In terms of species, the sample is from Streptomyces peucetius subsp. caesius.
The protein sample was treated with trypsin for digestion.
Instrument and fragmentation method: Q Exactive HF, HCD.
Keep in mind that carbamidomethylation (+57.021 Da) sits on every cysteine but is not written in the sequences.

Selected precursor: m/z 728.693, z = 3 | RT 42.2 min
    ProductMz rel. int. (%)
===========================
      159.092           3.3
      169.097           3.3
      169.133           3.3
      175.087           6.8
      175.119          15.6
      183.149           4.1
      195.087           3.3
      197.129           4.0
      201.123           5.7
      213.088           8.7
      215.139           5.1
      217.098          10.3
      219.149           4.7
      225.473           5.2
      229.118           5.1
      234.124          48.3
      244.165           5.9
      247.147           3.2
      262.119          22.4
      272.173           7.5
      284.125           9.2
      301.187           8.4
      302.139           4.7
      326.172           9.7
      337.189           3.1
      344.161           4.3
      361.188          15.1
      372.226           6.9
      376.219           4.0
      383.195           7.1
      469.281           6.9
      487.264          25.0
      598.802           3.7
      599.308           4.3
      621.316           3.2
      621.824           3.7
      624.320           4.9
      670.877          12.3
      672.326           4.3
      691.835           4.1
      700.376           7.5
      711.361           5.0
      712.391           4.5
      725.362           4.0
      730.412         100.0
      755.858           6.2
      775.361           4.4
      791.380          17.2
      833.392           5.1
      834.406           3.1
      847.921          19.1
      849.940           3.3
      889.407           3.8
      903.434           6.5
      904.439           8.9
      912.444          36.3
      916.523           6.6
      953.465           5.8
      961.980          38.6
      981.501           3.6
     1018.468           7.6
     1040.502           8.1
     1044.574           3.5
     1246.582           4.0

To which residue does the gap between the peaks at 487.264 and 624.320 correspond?
With a residue mass of 137.059, histidine (H) matches the gap of 137.056.

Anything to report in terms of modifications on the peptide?
No reportable modification.

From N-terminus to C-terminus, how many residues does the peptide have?
A total of 19 residues.

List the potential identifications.
NFVELAQGEREWTHPGTGR (99%)

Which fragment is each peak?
{"234.12": "a2", "961.98": "y17^2", "912.44": "y16^2", "487.26": "y5", "262.12": "b2", "847.92": "y15^2", "791.38": "y14^2", "175.12": "y1", "361.19": "b3", "1040.50": "y9", "903.43": "y16-H2O^2", "755.86": "y13^2", "953.47": "y17-NH3^2", "201.12": "int(VE-CO)", "229.12": "int(VE)", "624.32": "y6", "219.15": "int(FV-CO)", "599.31": "y10^2 13C", "344.16": "b3-NH3", "691.84": "y12^2", "725.36": "y7", "598.80": "y10^2", "159.09": "Imm-W", "247.15": "int(FV)"}

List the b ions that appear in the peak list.
b2 and b3.

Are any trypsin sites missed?
1 skipped, after R10.

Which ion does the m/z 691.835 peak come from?
Ion y12^2 is the peak at m/z 691.835: the last 12 residues (GEREWTHPGTGR), charge 2+.